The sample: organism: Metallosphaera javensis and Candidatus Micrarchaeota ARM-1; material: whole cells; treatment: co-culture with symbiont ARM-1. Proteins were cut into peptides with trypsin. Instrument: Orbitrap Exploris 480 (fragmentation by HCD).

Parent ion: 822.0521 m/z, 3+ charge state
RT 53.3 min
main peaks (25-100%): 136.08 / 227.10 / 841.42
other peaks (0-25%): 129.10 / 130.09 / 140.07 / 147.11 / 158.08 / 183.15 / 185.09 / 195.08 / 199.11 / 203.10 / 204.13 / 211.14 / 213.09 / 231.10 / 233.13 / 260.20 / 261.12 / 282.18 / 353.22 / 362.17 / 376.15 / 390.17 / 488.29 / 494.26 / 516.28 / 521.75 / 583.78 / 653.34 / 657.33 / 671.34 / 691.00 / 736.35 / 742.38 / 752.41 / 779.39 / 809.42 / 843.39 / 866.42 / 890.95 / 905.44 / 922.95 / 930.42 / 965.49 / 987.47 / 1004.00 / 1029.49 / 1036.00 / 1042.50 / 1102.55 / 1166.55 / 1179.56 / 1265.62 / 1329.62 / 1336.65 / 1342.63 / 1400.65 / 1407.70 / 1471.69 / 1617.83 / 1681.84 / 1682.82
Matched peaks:
147.11	y1
260.20	y2
494.26	y4
657.33	y5
843.39	y7
930.42	y8
1029.49	y9
1166.55	y10
583.78	y10^2
1329.62	y11
1400.65	y12
1471.69	y13
736.35	y13^2
1681.84	y15
841.42	y15^2
922.95	y16^2
987.47	y17^2
1036.00	y18^2
691.00	y18^3
231.10	b2
129.10	y1-H2O
130.09	y1-NH3
779.39	y7-CH4SO
866.42	y8-CH4SO
965.49	y9-CH4SO
1102.55	y10-CH4SO
1265.62	y11-CH4SO
1336.65	y12-CH4SO
1407.70	y13-CH4SO
1617.83	y15-CH4SO
809.42	y15-CH4SO^2
890.95	y16-CH4SO^2
1004.00	y18-CH4SO^2
213.09	b2-H2O
376.15	b3-H2O
203.10	a2
183.15	internal PL-CO
199.11	internal PE-CO
211.14	internal PL
227.10	internal PE
233.13	internal YP-CO
261.12	internal YP
282.18	internal PLA
353.22	internal PLAA
362.17	internal TYP
390.17	internal YPE
516.28	internal PLAAY
653.34	internal PLAAYH
671.34	internal PEYPLA
136.08	Y immonium
Leading candidate: ETYPEYPLAAYHVSGEYSM[Oxidation]IK
Confidence: confident, 99%
Elemental formula: C113H162N24O36S
Explained intensity: 89%
Neutral mass: 2463.134 Da
Stretches of unproven order: E1-T2, P7-L8, G15-E16, S18-M19